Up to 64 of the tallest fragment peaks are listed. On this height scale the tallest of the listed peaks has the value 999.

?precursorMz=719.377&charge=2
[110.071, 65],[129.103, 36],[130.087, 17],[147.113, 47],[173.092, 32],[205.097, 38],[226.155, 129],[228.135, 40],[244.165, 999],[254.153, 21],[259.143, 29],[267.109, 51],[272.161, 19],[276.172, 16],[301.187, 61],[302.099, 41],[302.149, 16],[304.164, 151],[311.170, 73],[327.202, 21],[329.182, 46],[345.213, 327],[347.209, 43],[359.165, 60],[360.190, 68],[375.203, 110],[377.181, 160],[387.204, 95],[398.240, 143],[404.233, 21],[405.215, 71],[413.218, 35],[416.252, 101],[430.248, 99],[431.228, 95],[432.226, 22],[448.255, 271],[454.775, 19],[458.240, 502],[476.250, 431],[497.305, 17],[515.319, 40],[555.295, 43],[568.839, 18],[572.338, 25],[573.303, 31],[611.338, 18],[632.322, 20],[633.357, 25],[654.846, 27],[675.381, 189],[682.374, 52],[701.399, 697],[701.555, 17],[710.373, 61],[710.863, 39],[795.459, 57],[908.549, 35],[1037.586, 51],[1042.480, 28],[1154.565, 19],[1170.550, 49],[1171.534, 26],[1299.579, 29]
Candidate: GDEVEIIAGRNHK (confidence 90%)
Molecular formula: C60H100N20O21
Intensity explained: 9%
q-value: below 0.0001
Protein's organism: Akkermansia muciniphila
Fragment matches: 147.113 (y1), 611.338 (y5), 682.374 (y6), 795.459 (y7), 908.549 (y8), 454.775 (y8 2+), 1037.586 (y9), 633.357 (y11 2+), 302.099 (b3), 129.103 (y1-H2O), 130.087 (y1-NH3), 710.373 (precursor-H2O 2+), 710.863 (precursor-NH3 2+), 110.071 (imm. H)

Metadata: The biological material was derived from Akkermansia muciniphila ATCC BAA-835. Sample details: strain: MucT (ATCC BAA-835); material: cells; medium: basal medium; treatment: vehicle control; time: 21 h. The digest was prepared with trypsin. These are HCD spectra acquired on Orbitrap Exploris 480.